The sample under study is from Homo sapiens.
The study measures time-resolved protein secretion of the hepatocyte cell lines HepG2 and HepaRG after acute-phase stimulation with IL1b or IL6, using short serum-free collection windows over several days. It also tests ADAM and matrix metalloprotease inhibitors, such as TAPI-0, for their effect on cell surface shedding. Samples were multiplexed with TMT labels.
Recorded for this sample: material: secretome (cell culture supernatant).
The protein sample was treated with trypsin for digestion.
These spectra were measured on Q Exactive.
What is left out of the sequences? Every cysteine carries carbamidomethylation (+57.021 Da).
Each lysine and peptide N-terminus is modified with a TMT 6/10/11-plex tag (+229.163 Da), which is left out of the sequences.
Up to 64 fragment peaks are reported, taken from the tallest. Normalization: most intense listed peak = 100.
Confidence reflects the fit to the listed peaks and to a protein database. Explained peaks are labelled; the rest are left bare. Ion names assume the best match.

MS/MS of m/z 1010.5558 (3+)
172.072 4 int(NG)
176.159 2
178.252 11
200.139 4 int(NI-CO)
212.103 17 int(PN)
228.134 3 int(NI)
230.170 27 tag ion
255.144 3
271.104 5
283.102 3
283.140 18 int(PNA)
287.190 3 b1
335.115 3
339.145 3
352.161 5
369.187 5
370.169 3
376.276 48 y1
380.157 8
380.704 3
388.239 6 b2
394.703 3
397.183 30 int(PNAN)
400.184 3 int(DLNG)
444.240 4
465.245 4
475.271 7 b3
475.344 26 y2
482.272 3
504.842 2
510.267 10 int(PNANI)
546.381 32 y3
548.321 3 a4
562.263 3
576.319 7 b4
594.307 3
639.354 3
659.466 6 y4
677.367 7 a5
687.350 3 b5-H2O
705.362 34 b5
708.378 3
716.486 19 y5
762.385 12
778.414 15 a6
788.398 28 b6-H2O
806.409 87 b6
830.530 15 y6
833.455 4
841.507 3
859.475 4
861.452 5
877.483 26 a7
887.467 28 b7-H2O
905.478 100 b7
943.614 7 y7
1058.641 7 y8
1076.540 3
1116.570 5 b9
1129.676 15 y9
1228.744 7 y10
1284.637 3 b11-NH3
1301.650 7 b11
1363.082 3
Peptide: GTSTETVPNANISGGSVVADLNGLAVK - firm, 99%
Intensity explained: 85%
Bonds covered: 19 of 26
Protein: Aldehyde oxidase (AOX1, Q06278)